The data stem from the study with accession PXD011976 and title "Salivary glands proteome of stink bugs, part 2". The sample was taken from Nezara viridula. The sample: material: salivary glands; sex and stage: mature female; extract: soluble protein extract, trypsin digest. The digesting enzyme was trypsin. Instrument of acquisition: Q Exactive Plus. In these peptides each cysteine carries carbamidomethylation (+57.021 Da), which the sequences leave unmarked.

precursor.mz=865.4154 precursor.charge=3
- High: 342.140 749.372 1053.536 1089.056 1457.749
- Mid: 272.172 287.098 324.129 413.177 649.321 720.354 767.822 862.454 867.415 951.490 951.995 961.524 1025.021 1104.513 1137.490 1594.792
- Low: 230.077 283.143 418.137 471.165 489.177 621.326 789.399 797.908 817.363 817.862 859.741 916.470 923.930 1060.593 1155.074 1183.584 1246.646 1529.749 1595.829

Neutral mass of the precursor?
2593.224 Da [(m/z − 1.00728) × 3].

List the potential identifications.
GGDGMAGFAVHHPNGEVVLPYQWR (prob. 0.99)

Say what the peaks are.
y5 (749.372); y12 (1457.749); y18++ (1053.536); y19++ (1089.056); y7 (961.524); y6 (862.454); y16++ isotope (951.995); y16++ (951.490); b12 (1137.490); b4 (287.098); b16++ (767.822); y17++ (1025.021); y8 (1060.593); b6-H2O (471.165); b17++ isotope (817.862); b5 (418.137); precursor-NH3+++ (859.741); y13++ (797.908); b17++ (817.363); b3 (230.077); b6 (489.177); y10 (1246.646); y13-NH3++ (789.399)